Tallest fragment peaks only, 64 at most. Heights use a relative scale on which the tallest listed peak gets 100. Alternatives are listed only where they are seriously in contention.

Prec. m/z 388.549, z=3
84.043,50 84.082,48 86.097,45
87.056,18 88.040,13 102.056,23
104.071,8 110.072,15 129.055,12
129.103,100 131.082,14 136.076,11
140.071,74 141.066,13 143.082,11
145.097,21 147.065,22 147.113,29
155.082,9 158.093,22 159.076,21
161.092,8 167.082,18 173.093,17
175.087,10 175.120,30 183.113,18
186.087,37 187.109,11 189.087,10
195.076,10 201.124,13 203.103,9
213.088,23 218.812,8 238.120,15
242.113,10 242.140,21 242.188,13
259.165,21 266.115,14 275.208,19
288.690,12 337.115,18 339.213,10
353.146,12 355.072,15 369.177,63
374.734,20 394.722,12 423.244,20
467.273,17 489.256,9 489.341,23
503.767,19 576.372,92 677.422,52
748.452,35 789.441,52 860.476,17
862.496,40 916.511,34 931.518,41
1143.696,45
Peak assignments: 147.113 y1 +K | 275.208 y2 +K | 489.341 y4 +TL | 576.372 y5 +S | 288.690 y5^2 | 677.422 y6 +T | 339.213 y6^2 | 748.452 y7 +A | 374.734 y7^2 | 862.496 y8 +N | 467.273 y9^2 +A | 129.103 y1-18 | 423.244 y8-17^2 | 916.511 y9-17 | 213.088 b2-18 | 102.056 a1 | 203.103 a2 | 84.043 imm(E-18) | 84.082 imm(K-17) | 86.097 imm(L/I) | 87.056 imm(N)
Candidates, best first:
1. ETANATSTLKK (high)
Modified residues: none
Monoisotopic mass: 1162.6194 Da
Explained intensity: 46%
Bond coverage: 8 of 10
Source protein: Transcription termination factor 1 (TTF1, Q15361)
Observed mass: 1162.625 Da

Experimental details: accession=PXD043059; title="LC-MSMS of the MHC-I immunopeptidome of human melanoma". Biological source: Homo sapiens. Sample conditions: extract: MHC class I immunoprecipitated peptides. The peptides under study were measured in the absence of a protease digestion step. Analysis was carried out on orbitrap.